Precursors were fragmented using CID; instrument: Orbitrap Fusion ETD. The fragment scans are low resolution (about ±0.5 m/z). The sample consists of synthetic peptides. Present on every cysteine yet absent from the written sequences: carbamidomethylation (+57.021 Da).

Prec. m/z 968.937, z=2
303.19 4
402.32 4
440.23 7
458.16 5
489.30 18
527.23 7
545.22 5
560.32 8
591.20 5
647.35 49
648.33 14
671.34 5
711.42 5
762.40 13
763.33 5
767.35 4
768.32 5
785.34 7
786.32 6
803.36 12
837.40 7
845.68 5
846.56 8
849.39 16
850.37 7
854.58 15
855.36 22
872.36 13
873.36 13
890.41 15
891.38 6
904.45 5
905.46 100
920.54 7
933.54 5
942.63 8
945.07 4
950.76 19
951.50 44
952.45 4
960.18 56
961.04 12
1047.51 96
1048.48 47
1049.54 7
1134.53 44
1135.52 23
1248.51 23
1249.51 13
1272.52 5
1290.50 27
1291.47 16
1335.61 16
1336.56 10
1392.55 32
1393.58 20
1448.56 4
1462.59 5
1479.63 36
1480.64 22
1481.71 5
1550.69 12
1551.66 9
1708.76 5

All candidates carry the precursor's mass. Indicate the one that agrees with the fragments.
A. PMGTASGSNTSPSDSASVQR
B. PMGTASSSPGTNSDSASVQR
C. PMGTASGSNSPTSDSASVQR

C; PMGTASGSNSPTSDSASVQR. Counting the matched b and y ions gives 22 for A, 18 for B and 24 for C.

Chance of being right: 99%
Interpreted peaks:
m/z 303.19: y2
m/z 402.32: y3
m/z 440.23: b5-H2O
m/z 458.16: b5
m/z 489.30: y4
m/z 527.23: b6-H2O
m/z 545.22: b6
m/z 560.32: y5
m/z 647.35: y6
m/z 648.33: y6 M+1
m/z 671.34: b8-H2O
m/z 762.40: y7
m/z 763.33: y7 M+1
m/z 785.34: b9-H2O
m/z 803.36: b9
m/z 849.39: y8
m/z 850.37: y8 M+1
m/z 855.36: y18++
m/z 872.36: b10-H2O
m/z 890.41: b10
m/z 891.38: b10 M+1
m/z 920.54: y19++
m/z 933.54: y9-NH3
m/z 960.18: prec-H2O++
m/z 1047.51: y10
m/z 1048.48: y10 M+1
m/z 1134.53: y11
m/z 1135.52: y11 M+1
m/z 1248.51: y12
m/z 1249.51: y12 M+1
m/z 1272.52: b14-H2O
m/z 1290.50: b14
m/z 1291.47: b14 M+1
m/z 1335.61: y13
m/z 1336.56: y13 M+1
m/z 1392.55: y14
m/z 1393.58: y14 M+1
m/z 1448.56: b16
m/z 1462.59: y15-NH3
m/z 1479.63: y15
m/z 1480.64: y15 M+1
m/z 1550.69: y16
m/z 1551.66: y16 M+1
m/z 1708.76: y18